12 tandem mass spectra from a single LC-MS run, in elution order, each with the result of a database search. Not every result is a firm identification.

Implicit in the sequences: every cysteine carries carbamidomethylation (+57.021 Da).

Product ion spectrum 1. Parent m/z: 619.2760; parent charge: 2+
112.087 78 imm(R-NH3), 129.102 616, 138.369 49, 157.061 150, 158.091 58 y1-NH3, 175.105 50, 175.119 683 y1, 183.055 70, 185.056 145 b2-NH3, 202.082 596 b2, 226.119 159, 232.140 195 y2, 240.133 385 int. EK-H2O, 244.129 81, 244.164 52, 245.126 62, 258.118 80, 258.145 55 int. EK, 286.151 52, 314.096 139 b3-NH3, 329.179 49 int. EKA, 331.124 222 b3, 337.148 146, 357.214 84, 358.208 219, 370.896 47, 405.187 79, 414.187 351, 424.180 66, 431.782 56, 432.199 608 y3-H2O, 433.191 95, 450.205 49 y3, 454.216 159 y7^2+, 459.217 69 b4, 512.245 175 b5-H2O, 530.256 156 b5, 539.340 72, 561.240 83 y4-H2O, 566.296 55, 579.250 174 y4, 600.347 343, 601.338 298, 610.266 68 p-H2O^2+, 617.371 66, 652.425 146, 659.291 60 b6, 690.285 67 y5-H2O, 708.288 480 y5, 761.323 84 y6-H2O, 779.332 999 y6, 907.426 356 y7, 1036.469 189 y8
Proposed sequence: SNEKAEEW(diox)GR
Posterior probability: 0.90
Mods: dioxidation on W8 | Monoisotopic mass: 1236.5371 Da | Precursor mass error: +0.3 ppm | Explained intensity: 64% | Backbone bonds with an ion: 8 of 9 | Protein match: Serum amyloid A-4 protein (SAA4, P35542) | Precursor neutral mass: 1236.537 Da

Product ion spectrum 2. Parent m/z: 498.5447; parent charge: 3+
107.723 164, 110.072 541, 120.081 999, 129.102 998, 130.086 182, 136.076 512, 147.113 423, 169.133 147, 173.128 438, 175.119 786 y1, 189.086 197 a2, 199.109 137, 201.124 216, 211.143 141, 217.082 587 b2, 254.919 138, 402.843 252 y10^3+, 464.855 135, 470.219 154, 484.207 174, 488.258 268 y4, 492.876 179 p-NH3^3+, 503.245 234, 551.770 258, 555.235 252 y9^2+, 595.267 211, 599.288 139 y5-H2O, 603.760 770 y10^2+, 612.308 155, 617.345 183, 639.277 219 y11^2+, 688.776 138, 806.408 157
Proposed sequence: TDAPDLPEENQAR plus a potassium ion in place of a proton (+37.956 Da), site not determined
Posterior probability: 0.40
Precursor neutral mass: 1492.612 Da

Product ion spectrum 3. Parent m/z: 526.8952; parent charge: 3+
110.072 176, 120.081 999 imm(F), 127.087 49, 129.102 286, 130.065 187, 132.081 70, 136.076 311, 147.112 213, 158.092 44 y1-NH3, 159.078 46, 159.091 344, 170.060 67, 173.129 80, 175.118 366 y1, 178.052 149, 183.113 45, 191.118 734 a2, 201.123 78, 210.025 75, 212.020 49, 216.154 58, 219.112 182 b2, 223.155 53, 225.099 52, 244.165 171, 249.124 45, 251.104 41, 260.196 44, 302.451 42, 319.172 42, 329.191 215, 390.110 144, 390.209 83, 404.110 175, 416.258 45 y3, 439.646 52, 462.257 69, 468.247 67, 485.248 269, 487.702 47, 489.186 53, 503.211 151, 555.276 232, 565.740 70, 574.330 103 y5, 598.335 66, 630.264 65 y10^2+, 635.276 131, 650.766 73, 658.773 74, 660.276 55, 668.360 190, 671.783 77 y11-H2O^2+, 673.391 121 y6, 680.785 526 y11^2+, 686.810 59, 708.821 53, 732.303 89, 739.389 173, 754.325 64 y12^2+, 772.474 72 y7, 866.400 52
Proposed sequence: AFTECCVVASQLR, carrying a calcium ion in place of two protons (+37.947 Da) at an undetermined site
Posterior probability: 0.90
Protein match: Complement C5 (C5, P01031) | Precursor neutral mass: 1577.664 Da

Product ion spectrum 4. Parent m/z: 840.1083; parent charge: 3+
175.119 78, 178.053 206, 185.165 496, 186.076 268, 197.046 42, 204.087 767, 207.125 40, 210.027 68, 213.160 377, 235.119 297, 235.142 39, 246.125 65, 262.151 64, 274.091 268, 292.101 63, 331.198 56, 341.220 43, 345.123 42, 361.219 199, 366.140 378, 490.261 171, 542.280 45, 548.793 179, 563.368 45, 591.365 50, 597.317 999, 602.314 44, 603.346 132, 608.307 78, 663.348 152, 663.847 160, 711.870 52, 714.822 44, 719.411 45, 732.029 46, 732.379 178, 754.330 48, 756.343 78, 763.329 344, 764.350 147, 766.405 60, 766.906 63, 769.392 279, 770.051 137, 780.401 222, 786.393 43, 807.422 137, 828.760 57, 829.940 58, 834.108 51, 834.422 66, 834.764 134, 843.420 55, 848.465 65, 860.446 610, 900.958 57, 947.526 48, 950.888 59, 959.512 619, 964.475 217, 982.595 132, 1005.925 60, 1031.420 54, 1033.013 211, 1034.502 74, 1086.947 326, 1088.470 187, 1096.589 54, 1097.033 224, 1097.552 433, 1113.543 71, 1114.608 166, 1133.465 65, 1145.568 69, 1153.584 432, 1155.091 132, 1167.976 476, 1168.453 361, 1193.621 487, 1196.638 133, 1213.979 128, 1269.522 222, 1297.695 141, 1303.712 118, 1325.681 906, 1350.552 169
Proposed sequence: no reliable match
Precursor neutral mass: 2517.303 Da

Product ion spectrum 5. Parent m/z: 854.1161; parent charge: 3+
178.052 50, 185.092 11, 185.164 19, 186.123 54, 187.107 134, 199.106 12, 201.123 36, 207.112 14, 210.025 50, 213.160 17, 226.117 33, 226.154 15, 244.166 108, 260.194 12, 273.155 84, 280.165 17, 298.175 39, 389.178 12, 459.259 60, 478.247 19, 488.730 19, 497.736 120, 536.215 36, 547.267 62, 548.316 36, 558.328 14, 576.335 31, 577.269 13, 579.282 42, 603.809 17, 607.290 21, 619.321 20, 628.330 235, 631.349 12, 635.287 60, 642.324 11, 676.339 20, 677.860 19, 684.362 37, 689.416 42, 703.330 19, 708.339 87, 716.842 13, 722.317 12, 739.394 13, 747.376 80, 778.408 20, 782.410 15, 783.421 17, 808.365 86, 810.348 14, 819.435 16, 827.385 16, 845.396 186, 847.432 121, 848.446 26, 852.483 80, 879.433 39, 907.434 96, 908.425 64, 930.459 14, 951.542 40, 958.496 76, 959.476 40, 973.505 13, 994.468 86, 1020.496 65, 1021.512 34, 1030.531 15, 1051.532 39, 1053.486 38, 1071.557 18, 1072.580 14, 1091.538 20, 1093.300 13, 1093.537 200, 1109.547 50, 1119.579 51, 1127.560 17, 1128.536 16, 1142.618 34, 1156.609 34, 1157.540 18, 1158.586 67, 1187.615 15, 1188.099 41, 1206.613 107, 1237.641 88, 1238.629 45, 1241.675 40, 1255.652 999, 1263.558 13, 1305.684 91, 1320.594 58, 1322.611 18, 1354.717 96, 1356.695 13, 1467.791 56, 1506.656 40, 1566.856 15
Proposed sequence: unassigned
Precursor neutral mass: 2559.326 Da

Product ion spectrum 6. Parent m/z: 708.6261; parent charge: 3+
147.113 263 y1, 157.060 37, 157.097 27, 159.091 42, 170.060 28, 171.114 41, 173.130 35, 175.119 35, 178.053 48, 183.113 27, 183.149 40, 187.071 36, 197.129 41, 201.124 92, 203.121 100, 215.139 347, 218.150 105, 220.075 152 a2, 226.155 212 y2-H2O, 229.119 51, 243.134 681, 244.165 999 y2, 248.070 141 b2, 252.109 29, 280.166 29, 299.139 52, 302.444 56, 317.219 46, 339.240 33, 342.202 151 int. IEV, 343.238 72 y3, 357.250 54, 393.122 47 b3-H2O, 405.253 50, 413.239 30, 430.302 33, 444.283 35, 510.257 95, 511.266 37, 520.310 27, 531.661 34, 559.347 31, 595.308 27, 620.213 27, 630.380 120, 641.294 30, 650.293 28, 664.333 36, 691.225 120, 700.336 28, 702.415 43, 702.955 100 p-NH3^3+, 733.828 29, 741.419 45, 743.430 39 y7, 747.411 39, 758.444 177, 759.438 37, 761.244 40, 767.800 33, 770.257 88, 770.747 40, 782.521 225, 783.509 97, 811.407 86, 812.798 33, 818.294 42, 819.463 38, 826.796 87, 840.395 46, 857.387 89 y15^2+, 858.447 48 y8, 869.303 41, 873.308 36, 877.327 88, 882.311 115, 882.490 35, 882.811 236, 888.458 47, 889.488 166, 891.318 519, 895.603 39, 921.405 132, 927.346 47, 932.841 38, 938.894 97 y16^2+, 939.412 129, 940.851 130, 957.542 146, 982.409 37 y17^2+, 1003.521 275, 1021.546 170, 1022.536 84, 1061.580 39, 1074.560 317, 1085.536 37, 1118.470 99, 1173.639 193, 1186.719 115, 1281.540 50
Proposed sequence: CSYTEDAQCIDGTIEVPK + a potassium ion in place of a proton (+37.956 Da) (site open)
Posterior probability: 0.40
Precursor neutral mass: 2122.856 Da

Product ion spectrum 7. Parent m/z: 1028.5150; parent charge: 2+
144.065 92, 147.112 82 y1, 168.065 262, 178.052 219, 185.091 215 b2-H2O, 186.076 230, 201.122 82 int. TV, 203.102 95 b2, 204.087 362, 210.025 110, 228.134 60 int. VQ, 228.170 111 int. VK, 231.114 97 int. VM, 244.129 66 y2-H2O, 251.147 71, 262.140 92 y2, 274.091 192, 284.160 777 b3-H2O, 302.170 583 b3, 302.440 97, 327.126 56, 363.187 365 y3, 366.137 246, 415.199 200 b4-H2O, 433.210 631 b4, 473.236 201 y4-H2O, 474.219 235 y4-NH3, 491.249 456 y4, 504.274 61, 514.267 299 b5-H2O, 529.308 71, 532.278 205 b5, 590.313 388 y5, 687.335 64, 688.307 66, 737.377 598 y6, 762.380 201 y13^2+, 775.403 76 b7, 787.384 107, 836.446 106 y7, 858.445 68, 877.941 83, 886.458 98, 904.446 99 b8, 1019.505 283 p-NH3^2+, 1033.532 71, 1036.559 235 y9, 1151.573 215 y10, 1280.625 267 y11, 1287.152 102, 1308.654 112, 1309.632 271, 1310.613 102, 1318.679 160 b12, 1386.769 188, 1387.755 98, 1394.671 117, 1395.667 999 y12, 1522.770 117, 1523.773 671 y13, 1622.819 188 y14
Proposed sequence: TTVMVKN(deam)EDSLVFVQTDK isolated at M+1
Posterior probability: 0.90
Mods: deamidation on N7 | Monoisotopic mass: 2054.0242 Da | Explained intensity: 71% | Backbone bonds with an ion: 15 of 17 | Protein match: Alpha-2-macroglobulin (A2M, P01023) | Precursor neutral mass: 2055.015 Da (M+1 peak)

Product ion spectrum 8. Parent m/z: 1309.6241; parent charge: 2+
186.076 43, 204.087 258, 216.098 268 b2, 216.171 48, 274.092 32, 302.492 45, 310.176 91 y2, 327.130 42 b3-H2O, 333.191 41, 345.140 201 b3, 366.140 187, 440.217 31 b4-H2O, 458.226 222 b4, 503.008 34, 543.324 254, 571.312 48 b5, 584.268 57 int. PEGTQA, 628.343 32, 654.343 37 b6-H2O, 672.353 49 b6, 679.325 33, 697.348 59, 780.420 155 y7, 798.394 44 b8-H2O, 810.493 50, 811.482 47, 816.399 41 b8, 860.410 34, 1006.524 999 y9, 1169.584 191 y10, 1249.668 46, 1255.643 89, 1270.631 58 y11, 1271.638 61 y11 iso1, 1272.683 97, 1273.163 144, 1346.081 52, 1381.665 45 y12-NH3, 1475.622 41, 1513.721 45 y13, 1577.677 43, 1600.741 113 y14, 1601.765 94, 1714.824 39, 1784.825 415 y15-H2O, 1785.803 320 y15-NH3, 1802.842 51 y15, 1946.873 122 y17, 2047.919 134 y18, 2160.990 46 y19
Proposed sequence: NTEILTGSW(ox)SDQTYPEGTQAIYK
Posterior probability: 0.90
Mods: oxidation on W9 | Monoisotopic mass: 2617.2184 Da | Precursor mass error: +5.8 ppm | Explained intensity: 68% | Backbone bonds with an ion: 13 of 22 | Protein match: Complement factor H (CFH, P08603) | Precursor neutral mass: 2617.234 Da

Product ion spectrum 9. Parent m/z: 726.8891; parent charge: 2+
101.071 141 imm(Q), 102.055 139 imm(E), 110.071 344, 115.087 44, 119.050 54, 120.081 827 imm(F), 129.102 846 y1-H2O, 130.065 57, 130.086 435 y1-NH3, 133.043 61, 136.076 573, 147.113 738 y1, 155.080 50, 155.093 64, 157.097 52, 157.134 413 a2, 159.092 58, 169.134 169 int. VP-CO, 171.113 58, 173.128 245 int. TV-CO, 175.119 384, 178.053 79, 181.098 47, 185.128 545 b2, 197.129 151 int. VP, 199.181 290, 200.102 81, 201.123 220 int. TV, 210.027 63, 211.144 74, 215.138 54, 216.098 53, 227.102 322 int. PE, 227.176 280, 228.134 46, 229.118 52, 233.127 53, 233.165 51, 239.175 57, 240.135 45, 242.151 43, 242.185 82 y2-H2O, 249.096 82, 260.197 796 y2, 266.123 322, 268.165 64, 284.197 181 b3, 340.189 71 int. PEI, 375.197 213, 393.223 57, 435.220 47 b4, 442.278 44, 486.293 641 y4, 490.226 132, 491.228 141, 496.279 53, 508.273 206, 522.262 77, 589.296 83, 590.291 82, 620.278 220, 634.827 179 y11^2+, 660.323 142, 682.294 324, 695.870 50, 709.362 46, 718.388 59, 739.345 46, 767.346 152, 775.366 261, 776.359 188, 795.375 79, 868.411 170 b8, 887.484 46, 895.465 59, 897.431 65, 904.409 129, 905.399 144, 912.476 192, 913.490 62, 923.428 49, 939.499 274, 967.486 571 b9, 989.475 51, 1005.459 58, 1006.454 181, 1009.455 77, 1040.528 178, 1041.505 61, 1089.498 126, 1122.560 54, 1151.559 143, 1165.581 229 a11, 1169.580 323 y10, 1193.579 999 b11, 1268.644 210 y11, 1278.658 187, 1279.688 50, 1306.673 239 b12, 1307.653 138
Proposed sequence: ALVEQGFTVPEIK + a sodium ion in place of a proton (+21.982 Da) (site open)
Posterior probability: 0.90
Protein match: Apolipoprotein B-100 (APOB, P04114) | Precursor neutral mass: 1451.764 Da

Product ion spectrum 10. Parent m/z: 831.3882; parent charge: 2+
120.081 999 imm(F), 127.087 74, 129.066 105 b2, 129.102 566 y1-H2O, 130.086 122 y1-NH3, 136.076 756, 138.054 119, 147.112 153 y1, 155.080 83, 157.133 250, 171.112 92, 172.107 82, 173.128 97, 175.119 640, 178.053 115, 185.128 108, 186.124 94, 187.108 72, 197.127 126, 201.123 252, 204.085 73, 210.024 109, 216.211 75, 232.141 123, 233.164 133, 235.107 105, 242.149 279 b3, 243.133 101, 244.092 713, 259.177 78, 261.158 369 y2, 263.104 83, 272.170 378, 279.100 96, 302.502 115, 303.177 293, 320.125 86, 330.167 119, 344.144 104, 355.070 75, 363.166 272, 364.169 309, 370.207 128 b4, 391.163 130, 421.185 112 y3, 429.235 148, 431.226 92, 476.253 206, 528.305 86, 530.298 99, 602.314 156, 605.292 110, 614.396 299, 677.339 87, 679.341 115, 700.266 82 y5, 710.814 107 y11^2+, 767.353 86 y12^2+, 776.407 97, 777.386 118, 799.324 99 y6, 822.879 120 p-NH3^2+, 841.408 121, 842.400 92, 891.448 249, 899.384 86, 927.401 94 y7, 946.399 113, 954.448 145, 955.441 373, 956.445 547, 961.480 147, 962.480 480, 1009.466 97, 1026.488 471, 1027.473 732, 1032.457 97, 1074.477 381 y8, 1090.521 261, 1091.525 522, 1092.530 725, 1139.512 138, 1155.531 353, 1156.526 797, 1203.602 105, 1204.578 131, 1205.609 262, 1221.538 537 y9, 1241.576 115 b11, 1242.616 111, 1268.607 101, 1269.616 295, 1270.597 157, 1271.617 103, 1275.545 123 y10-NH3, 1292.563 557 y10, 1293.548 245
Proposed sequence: AGLQAFFQVQECNK plus a sodium ion in place of a proton (+21.982 Da), site not determined
Posterior probability: 0.90
Protein match: Ceruloplasmin (CP, P00450) | Precursor neutral mass: 1660.762 Da

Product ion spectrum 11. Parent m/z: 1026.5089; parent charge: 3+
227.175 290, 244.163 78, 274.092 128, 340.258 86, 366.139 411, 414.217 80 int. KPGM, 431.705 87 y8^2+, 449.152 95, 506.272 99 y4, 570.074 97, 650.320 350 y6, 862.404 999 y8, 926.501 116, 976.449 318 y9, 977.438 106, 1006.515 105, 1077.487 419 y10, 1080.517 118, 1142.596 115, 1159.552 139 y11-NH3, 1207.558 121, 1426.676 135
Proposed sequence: TPKYFKPGMPFDLMVFVTNPDGSPAYR isolated at M+2
Posterior probability: 0.60
Precursor neutral mass: 3076.505 Da (M+2 peak)

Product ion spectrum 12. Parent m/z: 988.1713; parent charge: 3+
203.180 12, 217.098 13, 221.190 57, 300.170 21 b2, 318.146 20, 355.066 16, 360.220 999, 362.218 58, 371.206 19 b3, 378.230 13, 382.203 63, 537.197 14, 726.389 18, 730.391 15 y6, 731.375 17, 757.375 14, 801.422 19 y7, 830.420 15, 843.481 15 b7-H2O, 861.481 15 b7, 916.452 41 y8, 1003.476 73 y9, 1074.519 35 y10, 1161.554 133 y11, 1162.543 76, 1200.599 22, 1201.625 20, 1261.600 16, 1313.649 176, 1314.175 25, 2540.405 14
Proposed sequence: LWAYLTIQQLLEQ(deam)TVSASDADQQALR
Posterior probability: 0.15
Also possible: LWAYLTIQQ(deam)LLEQTVSASDADQQALR - 0.15; LWAYLTIQ(deam)QLLEQTVSASDADQQALR - 0.10
Precursor neutral mass: 2961.492 Da

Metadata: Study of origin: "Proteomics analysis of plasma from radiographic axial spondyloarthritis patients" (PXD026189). Taxonomy: Homo sapiens. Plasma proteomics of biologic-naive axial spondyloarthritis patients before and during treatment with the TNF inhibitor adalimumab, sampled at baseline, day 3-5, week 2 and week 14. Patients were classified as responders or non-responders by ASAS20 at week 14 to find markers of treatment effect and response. Recorded for this sample: material: depleted plasma; treatment: adalimumab; clinical group: axial spondyloarthritis, non-responder. Cleaved with trypsin. The experiment used Q Exactive HF as its mass spectrometer.